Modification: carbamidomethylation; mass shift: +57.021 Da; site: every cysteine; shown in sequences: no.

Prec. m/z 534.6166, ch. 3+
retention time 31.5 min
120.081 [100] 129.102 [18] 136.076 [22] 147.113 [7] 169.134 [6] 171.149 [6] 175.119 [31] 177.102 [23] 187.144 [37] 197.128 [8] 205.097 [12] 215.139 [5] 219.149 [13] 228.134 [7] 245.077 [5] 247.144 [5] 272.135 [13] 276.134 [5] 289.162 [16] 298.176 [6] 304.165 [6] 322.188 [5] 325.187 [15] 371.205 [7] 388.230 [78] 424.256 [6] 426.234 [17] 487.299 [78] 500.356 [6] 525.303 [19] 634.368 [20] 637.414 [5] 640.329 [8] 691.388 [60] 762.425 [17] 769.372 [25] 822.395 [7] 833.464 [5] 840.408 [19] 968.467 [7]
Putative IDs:
#1 TPVQVN(deam)EAAGFVVNR - 0.98
Modifications: deamidation on N6; Calculated monoisotopic mass: 1600.8209 Da; Matched intensity: 85%; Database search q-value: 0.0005; Neutral mass: 1600.828 Da
Marked peaks:
120.081: Imm-F
169.134: int(PV-CO)
175.119: y1
177.102: int(GF-CO)
197.128: int(PV)
205.097: int(GF)
219.149: int(FV-CO)
228.134: int(VQ)
245.077: int(N(deam)E)
247.144: int(FV)
272.135: y2-NH3
276.134: int(AGF)
289.162: y2
298.176: b3
304.165: int(GFV)
325.187: int(PVQ)
371.205: y3-NH3
388.230: y3
424.256: int(PVQV)
426.234: b4
487.299: y4
525.303: b5
634.368: y5
640.329: b6
691.388: y6
762.425: y7
769.372: b7
822.395: b8-H2O
833.464: y8
840.408: b8
968.467: b10

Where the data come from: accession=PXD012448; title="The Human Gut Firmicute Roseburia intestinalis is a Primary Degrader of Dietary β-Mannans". Derived from Roseburia intestinalis L1-82. Experimental condition: strain: L1-82; genome: PRJNA30005; medium: YCFA with 0.5% glucose; time: mid-exponential phase. Digest: trypsin. The mass spectrometer used was Q Exactive, with HCD as the fragmentation method.